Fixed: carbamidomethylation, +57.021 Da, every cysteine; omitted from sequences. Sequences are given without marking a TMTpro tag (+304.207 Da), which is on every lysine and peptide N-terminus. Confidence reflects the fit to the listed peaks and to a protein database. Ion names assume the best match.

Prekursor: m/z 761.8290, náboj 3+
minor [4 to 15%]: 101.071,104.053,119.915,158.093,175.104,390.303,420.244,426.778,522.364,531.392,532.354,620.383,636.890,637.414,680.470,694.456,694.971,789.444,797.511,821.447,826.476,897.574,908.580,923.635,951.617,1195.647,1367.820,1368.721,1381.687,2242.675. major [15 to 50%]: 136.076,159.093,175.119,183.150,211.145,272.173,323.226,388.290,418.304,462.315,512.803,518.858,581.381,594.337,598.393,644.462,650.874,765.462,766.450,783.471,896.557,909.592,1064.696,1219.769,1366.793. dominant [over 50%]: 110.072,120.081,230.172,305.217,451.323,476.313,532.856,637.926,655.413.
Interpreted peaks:
451.323	y1 +K
598.393	y2 +F
655.413	y3 +G
783.471	y4 +Q
896.557	y5 +I
420.244	b1 +D
426.778	b2^2 +K
951.617	b3 +V
476.313	b3^2
1064.696	b4 +I
532.856	b4^2
581.381	b5^2 +P
637.926	b6^2 +L
765.462	y4-18
766.450	y4-17
183.150	int(IP-28)
211.145	int(IP)
101.071	imm(Q)
120.081	imm(F)
305.217	intact tag
Best hit: DKVIPLIIQGFK
Posterior probability: 99%
PTMs: only the fixed ones
Molecular formula: C90[13C]21H186N18[15N]6O25
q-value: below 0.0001
Precursor neutral mass: 2282.465 Da
Residues whose order the peaks leave open: none

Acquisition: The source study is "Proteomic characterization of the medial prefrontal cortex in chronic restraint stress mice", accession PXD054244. The sample under study is from Mus musculus. Proteins were digested with trypsin. Tandem mass spectra were obtained on Orbitrap Fusion Lumos.